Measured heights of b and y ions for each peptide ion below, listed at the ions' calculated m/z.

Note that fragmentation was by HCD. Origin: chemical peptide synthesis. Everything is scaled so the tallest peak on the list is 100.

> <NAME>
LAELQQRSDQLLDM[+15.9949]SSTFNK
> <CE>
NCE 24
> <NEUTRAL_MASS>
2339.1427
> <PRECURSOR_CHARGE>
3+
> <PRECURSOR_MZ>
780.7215
m/e Relative Ion
147.113 9 y1+
185.128 62 b2+
261.156 17 y2+
314.171 50 b3+
342.172 1 y6++
408.224 13 y3+
415.689 4 y7++
420.240 2 b7++
427.255 16 b4+
463.756 1 b8++
473.203 10 y8++
509.272 11 y4+
521.270 12 b9++
529.745 21 y9++
555.314 10 b5+
585.299 96 b10++
586.287 16 y10++
596.304 16 y5+
641.841 73 b11++
650.316 2 y11++
683.336 26 y6+
698.383 17 b12++
707.830 1 y12++
751.346 1 y13++
755.897 18 b13++
829.396 21 y14++
829.414 21 b14++
830.371 30 y7+
839.473 4 b7+
872.930 3 b15++
893.425 36 y15++
916.446 2 b16++
945.398 100 y8+
957.455 53 y16++
966.970 1 b17++
1013.997 43 y17++
1041.532 12 b9+
1058.482 54 y9+
1078.518 65 y18++
1097.526 2 b19++
1114.037 26 y19++
1169.591 18 b10+
1171.566 13 y10+
1282.675 17 b11+
1299.625 4 y11+
1395.759 8 b12+
1414.652 1 y12+
1501.684 2 y13+
1510.786 2 b13+
//

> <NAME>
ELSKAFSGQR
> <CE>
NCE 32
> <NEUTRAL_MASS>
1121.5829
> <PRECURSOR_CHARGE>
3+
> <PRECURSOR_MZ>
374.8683
m/e Relative Ion
175.119 50 y1+
303.178 12 y2+
360.199 68 y3+
397.219 5 y7++
440.735 6 y8++
447.231 100 y4+
594.299 35 y5+
665.337 57 y6+
//

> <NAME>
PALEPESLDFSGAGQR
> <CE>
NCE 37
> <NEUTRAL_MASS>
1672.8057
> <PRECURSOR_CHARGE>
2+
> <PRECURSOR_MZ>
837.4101
m/e Relative Ion
169.097 100 b2+
175.119 16 y1+
282.181 49 b3+
360.199 3 y3+
411.224 18 b4+
431.236 2 y4+
488.258 7 y5+
575.290 12 y6+
722.358 53 y7+
837.385 22 y8+
950.469 8 y9+
1037.501 21 y10+
1166.544 9 y11+
1263.596 85 y12+
1392.639 10 y13+
1505.723 5 y14+
//

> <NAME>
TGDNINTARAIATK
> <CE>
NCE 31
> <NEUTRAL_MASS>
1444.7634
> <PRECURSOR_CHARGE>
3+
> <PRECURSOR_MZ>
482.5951
m/e Relative Ion
147.113 24 y1+
159.076 35 b2+
248.160 21 y2+
274.103 14 b3+
319.198 16 y3+
330.214 1 y6++
365.732 3 y7++
388.146 6 b4+
416.256 11 y8++
432.282 2 y4+
472.233 1 b9++
473.277 57 y9++
501.230 2 b5+
503.319 2 y5+
507.752 2 b10++
529.819 34 y10++
586.841 50 y11++
599.812 1 b12++
644.354 70 y12++
650.336 3 b13++
659.420 2 y6+
672.865 100 y13++
730.457 4 y7+
831.505 6 y8+
945.548 13 y9+
1014.496 1 b10+
1058.632 1 y10+
1198.617 2 b12+
//

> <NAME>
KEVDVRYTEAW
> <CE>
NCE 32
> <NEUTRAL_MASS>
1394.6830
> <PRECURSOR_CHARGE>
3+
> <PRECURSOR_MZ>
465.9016
m/e Relative Ion
205.097 100 y1+
258.145 9 b2+
276.134 16 y2+
357.213 5 b3+
364.208 4 b6++
472.240 22 b4+
496.264 15 b8++
560.785 39 b9++
596.304 20 b10++
1120.563 12 b9+
//

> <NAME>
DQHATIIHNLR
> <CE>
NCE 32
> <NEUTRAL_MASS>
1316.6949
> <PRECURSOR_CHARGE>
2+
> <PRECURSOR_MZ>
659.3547
m/e Relative Ion
175.119 11 y1+
244.093 7 b2+
288.203 6 y2+
381.152 51 b3+
402.246 12 y3+
452.189 23 b4+
469.283 4 y8++
537.812 80 y9++
539.305 33 y4+
553.237 11 b5+
601.841 9 y10++
652.389 44 y5+
666.321 6 b6+
765.473 32 y6+
779.405 4 b7+
866.521 96 y7+
916.464 2 b8+
937.558 100 y8+
1030.506 3 b9+
1074.617 21 y9+
//

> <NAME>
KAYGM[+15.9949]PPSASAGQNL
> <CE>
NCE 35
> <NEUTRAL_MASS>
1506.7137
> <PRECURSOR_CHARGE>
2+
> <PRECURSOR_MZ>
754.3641
m/e Relative Ion
132.102 13 y1+
200.139 30 b2+
246.145 74 y2+
363.203 17 b3+
374.203 6 y3+
381.186 3 b7++
420.224 10 b4+
424.702 9 b8++
431.225 5 y4+
460.221 4 b9++
502.262 3 y5+
503.737 16 b10++
539.255 12 b11++
567.260 100 b5+
567.766 8 b12++
589.294 4 y6+
631.795 3 b13++
660.331 1 y7+
664.312 13 b6+
688.817 2 b14++
761.365 3 b7+
844.416 7 y9+
848.397 15 b8+
919.434 29 b9+
941.469 47 y10+
1006.466 29 b10+
1077.503 26 b11+
1134.525 16 b12+
1262.583 11 b13+
//

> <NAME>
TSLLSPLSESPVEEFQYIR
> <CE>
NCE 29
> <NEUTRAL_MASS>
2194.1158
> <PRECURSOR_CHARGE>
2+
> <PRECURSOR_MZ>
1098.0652
m/e Relative Ion
175.119 30 y1+
189.087 9 b2+
288.203 14 y2+
302.171 61 b3+
415.255 25 b4+
451.266 10 y3+
502.287 26 b5+
579.325 9 y4+
599.340 8 b6+
712.424 11 b7+
726.393 21 y5+
847.425 86 y14++
855.436 15 y6+
890.941 22 y15++
984.479 18 y7+
1180.600 87 y9+
1267.632 73 y10+
1396.674 36 y11+
1483.706 44 y12+
1693.843 100 y14+
1780.875 27 y15+
//

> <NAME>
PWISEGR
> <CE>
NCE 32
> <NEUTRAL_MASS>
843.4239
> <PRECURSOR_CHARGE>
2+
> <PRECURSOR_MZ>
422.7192
m/e Relative Ion
175.119 6 y1+
232.140 23 y2+
284.139 38 b2+
361.183 4 y3+
397.223 2 b3+
448.215 42 y4+
484.255 1 b4+
561.299 100 y5+
747.378 71 y6+
//

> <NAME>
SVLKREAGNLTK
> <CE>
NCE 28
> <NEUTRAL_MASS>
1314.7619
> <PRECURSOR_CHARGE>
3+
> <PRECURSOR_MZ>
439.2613
m/e Relative Ion
147.113 11 y1+
187.108 12 b2+
248.160 6 y2+
292.698 1 b5++
300.192 1 b3+
357.219 1 b6++
361.245 1 y3+
392.737 1 b7++
444.749 4 y8++
478.270 7 b9++
508.796 19 y9++
532.309 2 y5+
534.812 4 b10++
565.338 100 y10++
603.346 1 y6+
614.872 4 y11++
732.389 1 y7+
841.489 1 b8+
888.490 1 y8+
955.532 2 b9+
//

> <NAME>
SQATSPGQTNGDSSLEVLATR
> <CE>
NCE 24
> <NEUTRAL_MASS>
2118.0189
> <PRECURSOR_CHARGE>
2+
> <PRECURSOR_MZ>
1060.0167
m/e Relative Ion
175.119 10 y1+
216.098 16 b2+
276.167 8 y2+
287.135 11 b3+
347.204 17 y3+
388.183 8 b4+
460.288 15 y4+
475.215 14 b5+
559.356 12 y5+
757.348 10 b8+
822.913 100 y16++
866.429 28 y17++
916.953 11 y18++
952.471 9 y19++
975.547 10 y9+
1147.595 9 y11+
1261.638 10 y12+
1362.686 26 y13+
1644.819 48 y16+
1731.851 8 y17+
//

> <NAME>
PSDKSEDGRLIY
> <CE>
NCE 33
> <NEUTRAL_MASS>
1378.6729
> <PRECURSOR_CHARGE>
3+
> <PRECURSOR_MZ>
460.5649
m/e Relative Ion
182.081 89 y1+
185.092 14 b2+
214.611 1 b4++
258.127 5 b5++
295.165 7 y2+
300.119 18 b3+
311.190 1 y5++
322.648 6 b6++
380.161 5 b7++
428.214 14 b4+
476.740 1 y8++
486.723 77 b9++
515.246 4 b5+
540.788 41 y9++
543.265 41 b10++
564.350 4 y4+
598.301 16 y10++
599.807 18 b11++
621.372 78 y5+
641.817 67 y11++
736.399 66 y6+
759.316 4 b7+
816.337 1 b8+
865.441 38 y7+
952.473 100 y8+
972.438 2 b9+
1080.568 6 y9+
1085.522 2 b10+
//